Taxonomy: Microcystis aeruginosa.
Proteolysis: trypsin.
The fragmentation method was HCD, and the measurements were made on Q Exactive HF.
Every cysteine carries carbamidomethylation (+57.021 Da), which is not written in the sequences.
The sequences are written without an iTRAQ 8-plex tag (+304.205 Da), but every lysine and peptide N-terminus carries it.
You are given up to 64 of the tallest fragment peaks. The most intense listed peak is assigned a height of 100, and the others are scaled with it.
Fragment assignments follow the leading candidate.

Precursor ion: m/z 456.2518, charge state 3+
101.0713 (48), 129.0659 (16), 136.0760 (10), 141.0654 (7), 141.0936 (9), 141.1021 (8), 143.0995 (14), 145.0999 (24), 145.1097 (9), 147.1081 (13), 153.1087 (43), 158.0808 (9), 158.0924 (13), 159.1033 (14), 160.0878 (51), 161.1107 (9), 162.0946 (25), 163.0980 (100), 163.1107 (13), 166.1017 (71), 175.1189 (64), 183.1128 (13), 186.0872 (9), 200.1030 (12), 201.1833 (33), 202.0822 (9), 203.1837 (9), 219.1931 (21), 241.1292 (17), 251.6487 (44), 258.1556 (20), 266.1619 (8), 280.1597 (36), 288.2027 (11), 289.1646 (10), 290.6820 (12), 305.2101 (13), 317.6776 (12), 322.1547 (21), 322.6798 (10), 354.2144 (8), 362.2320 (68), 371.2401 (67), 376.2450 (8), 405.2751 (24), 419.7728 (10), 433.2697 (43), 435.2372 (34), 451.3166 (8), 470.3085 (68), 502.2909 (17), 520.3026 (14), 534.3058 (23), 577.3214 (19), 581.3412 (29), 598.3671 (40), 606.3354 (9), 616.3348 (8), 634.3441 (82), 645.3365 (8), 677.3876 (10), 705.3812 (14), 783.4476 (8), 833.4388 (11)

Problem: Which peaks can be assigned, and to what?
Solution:
175.12	y1 +R
322.15	y2 +M[Oxidation]
435.24	y3 +I
534.31	y4 +V
362.23	b1 +G
433.27	b2 +A
520.30	b3 +S
577.32	b4 +G
634.34	b5 +G
705.38	b6 +A
833.44	b7 +Q
158.09	y1-NH3
258.16	y2-CH4SO
371.24	y3-CH4SO
470.31	y4-CH4SO
598.37	y5-CH4SO
645.34	y5-NH3
783.45	y8-CH4SO
502.29	b3-H2O
616.33	b5-H2O
405.28	a2
677.39	a6
186.09	internal GGA
202.08	internal SGG
101.07	immonium Q
305.21	intact tag

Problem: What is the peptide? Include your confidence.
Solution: {"GASGGAQVIM[Oxidation]R": "firm"}

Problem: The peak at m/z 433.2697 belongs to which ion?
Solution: Identity of m/z 433.2697: b2 - the first 2 residues (GA), charge 1+.

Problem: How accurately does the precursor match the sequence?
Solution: Computed m/z 456.2520, giving -0.4 ppm error.